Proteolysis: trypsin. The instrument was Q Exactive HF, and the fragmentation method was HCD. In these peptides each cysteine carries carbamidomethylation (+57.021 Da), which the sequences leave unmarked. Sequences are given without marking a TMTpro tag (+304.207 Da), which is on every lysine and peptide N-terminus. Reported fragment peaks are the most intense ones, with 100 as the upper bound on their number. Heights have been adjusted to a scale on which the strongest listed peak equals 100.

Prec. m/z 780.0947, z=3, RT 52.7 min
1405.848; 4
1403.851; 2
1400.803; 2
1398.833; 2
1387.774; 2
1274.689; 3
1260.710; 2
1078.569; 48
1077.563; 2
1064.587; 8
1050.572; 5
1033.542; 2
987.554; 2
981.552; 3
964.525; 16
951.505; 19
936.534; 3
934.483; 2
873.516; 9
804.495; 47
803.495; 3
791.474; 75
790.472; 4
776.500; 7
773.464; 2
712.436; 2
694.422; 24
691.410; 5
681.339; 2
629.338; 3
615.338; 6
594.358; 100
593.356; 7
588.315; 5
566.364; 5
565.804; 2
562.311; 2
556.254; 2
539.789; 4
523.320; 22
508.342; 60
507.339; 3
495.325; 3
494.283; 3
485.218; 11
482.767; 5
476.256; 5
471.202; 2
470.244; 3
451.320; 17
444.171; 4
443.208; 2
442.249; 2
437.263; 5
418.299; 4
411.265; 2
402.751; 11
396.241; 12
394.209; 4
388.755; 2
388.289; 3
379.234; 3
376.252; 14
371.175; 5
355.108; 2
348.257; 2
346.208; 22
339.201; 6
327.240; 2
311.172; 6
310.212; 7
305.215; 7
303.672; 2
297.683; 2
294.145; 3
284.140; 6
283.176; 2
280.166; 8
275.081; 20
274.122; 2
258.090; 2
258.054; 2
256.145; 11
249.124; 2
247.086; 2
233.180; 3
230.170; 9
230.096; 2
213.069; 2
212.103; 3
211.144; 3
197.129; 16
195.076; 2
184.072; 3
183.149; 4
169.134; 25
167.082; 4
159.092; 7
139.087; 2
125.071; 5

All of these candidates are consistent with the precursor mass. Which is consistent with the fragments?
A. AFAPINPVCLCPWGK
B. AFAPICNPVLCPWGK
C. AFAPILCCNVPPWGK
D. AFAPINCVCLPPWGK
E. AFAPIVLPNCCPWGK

B
The matched b and y ions number 15 for A, 18 for B, 10 for C, 12 for D and 13 for E.

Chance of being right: 99%
Assignments: 159.092 (imm. W), 169.134 (int. PV-CO), 183.149 (int. PI-CO), 197.129 (int. PV), 211.144 (int. PI), 212.103 (int. NP), 230.096 (int. CP-CO), 247.086 (int. CN-CO), 256.145 (int. PW-CO), 258.090 (int. CP), 274.122 (int. IC), 275.081 (int. CN), 284.140 (int. PW), 305.215 (tag ion), 310.212 (int. PVL), 311.172 (int. NPV), 339.201 (y3-NH3++), 348.257 (a1), 371.175 (int. PIC), 376.252 (b1), 396.241 (y4++), 444.171 (int. CPW), 451.320 (y1), 470.244 (int. PVLC), 471.202 (int. CNPV), 476.256 (y5++), 485.218 (int. PICN), 495.325 (a2), 508.342 (y2), 523.320 (b2), 566.364 (a3), 594.358 (b3), 681.339 (int. PICNPV), 691.410 (b4), 694.422 (y3), 773.464 (y4-H2O), 776.500 (a5), 791.474 (y4), 804.495 (b5), 934.483 (y5-NH3), 936.534 (a6), 951.505 (y5), 964.525 (b6), 1050.572 (a7), 1064.587 (y6), 1078.569 (b7), 1260.710 (y8), 1274.689 (b9), 1387.774 (b10)